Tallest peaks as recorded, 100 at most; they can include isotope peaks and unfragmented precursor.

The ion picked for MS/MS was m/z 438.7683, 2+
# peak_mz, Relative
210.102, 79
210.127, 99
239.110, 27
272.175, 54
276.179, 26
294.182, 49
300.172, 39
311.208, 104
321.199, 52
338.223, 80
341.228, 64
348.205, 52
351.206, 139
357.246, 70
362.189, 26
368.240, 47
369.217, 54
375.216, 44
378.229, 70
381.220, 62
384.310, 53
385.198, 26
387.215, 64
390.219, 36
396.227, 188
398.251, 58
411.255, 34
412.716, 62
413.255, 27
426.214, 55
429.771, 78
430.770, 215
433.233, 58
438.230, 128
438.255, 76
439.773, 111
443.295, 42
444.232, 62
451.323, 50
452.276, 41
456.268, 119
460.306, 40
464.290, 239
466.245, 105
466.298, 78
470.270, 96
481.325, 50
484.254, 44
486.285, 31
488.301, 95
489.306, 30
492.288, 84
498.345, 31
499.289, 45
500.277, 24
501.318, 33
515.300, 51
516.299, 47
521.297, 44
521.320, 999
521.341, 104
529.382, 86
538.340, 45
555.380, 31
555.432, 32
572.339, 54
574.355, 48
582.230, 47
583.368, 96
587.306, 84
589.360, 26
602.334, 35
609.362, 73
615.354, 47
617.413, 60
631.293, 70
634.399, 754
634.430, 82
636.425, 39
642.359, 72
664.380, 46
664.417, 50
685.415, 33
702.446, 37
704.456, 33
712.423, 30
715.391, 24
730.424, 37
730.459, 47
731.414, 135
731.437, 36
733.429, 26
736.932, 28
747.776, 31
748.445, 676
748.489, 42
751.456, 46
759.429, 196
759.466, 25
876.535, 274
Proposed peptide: KNLGGLFK (secure)
Molecular formula: C41H69N11O10
Precursor mass error: -1.0 ppm
Order taken from the database: none
Marked peaks:
m/z 521.320: y5
m/z 634.399: y6
m/z 748.445: y7
m/z 876.535: p
m/z 464.290: y4
m/z 396.227: b4-NH3
m/z 731.414: y7-NH3
m/z 470.270: b5
m/z 583.368: b6
m/z 338.223: b3-H2O
m/z 429.771: p-H2O 2+
m/z 294.182: y2
m/z 730.424: b7
m/z 712.423: b7-H2O
m/z 413.255: b4

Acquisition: Taxonomy: Arabidopsis thaliana. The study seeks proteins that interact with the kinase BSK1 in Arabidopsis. Conditions of this sample: material: seedlings; time: 10 days; extract: anti-GFP immunoprecipitation. Peptides were generated by digestion with trypsin. Instrument: timsTOF Pro, CID.